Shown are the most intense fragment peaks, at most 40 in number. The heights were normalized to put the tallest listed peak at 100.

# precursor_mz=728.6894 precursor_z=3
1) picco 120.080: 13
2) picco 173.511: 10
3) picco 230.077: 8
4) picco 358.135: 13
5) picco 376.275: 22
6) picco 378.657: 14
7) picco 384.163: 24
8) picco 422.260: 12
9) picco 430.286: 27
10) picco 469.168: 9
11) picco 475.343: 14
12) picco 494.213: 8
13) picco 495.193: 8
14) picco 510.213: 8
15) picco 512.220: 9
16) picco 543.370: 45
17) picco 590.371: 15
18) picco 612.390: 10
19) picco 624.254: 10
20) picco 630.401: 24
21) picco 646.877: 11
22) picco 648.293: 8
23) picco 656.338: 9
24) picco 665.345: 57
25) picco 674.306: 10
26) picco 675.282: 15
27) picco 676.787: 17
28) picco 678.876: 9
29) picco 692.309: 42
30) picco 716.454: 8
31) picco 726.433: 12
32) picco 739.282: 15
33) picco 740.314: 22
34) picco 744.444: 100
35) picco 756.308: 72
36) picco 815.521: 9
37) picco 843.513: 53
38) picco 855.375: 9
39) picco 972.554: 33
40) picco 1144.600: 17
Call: [TMT6plex]-SLLSNVEGDNAVPM[Oxidation]QHNN
Est. probability: 70%
Also possible: [TMT6plex]-SLLSNVEGDNAVP[Oxidation]MQHNN (25%)
The doubt is over which residue is modified.
Protein: Carbonic anhydrase 1 (CA1, P00915)
Protein's organism: Homo sapiens
Precursor neutral mass: 2183.046 Da
Peak identities (top candidate): 384.163 -> y(3); 512.220 -> y(4); 756.308 -> y(6); 378.657 -> y(6)(2+); 855.375 -> y(7); 430.286 -> b(2); 543.370 -> b(3); 630.401 -> b(4); 744.444 -> b(5); 843.513 -> b(6); 972.554 -> b(7); 1144.600 -> b(9); 230.077 -> y(2)-NH3; 494.213 -> y(4)-H2O; 495.193 -> y(4)-NH3; 692.309 -> y(6)-CH4SO; 739.282 -> y(6)-NH3; 612.390 -> b(4)-H2O; 726.433 -> b(5)-H2O; 716.454 -> a(5); 815.521 -> a(6); 358.135 -> int(GDNA); 510.213 -> int(PM[Oxidation]QH); 624.254 -> int(PM[Oxidation]QHN)

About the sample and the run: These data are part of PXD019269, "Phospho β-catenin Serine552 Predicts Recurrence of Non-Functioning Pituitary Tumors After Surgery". Taxonomy: Homo sapiens. Phosphoproteomic comparison of non-functioning pituitary neuroendocrine tumours grouped as non-invasive/non-recurrent, invasive and recurrent, aiming to find phosphorylation markers of recurrence after surgery. Tumour lysates were pooled per subgroup, TMT 4-plex labelled, combined, fractionated into 12 fractions and each fraction run in duplicate. Experimental condition: material: pituitary tumour tissue; clinical group: non-functioning pituitary tumour; extract: TiO2 phosphopeptide enrichment; tmt channels: non-invasive/non-recurrent (126), invasive (127, 129), recurrent (130); fraction: bRPLC fraction 7. Cleaved with trypsin. MS/MS on LTQ Orbitrap, fragmentation by HCD.